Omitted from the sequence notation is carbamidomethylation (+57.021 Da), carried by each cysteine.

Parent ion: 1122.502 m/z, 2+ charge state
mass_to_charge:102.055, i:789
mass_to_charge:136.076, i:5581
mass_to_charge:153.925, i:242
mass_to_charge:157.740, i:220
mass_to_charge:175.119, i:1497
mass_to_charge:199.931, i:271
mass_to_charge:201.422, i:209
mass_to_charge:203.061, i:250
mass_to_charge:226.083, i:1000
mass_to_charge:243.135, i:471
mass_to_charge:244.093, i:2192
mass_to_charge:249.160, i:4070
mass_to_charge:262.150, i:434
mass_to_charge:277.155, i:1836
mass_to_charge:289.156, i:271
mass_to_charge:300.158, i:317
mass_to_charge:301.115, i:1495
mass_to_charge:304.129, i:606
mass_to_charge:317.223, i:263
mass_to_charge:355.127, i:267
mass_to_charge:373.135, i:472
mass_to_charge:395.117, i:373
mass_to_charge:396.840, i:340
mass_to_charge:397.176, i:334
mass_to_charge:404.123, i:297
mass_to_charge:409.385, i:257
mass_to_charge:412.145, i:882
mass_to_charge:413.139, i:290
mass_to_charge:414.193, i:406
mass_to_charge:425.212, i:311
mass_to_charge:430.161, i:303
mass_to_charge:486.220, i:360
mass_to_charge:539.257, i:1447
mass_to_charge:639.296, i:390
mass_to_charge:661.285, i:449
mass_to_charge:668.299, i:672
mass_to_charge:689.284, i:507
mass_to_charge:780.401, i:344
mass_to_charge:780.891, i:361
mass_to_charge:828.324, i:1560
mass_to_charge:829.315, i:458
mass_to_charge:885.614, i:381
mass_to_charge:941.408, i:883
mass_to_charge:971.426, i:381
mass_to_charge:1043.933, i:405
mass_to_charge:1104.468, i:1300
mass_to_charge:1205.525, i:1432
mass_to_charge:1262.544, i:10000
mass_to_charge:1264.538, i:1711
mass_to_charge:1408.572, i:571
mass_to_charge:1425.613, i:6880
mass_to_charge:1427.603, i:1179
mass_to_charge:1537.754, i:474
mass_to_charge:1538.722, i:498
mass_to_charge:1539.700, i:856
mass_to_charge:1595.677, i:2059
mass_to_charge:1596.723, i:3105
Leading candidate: YLENEGLYGTYICENYSR, very high, 99%
Chemical formula: C99H142N24O34S | Calculated monoisotopic mass: 2242.9841 Da | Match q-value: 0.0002 | Measured neutral mass: 2242.989 Da
Annotated peaks: 102.06 -> imm(E), 136.08 -> imm(Y), 175.12 -> y(1), 226.08 -> internal EN-H2O, 243.14 -> internal LE, 244.09 -> internal EN, 249.16 -> a(2), 262.15 -> y(2), 277.16 -> b(2), 301.12 -> internal NEG, 355.13 -> internal ENE-H2O, 373.14 -> internal ENE, 404.12 -> internal CEN, 425.21 -> y(3), 486.22 -> internal LENE, 539.26 -> y(4), 668.30 -> y(5), 689.28 -> b(6)-NH3, 828.32 -> y(6), 941.41 -> y(7), 1104.47 -> y(8), 1205.53 -> y(9), 1262.54 -> y(10), 1408.57 -> y(11)-NH3, 1425.61 -> y(11), 1538.72 -> y(12)

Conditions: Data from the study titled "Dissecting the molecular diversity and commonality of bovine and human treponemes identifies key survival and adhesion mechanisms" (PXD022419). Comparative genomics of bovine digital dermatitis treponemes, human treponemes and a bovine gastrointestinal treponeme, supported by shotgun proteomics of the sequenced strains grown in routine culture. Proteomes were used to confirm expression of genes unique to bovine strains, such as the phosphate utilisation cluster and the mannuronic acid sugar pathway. The proteins had been digested by trypsin. Mass spectrometer: Q Exactive.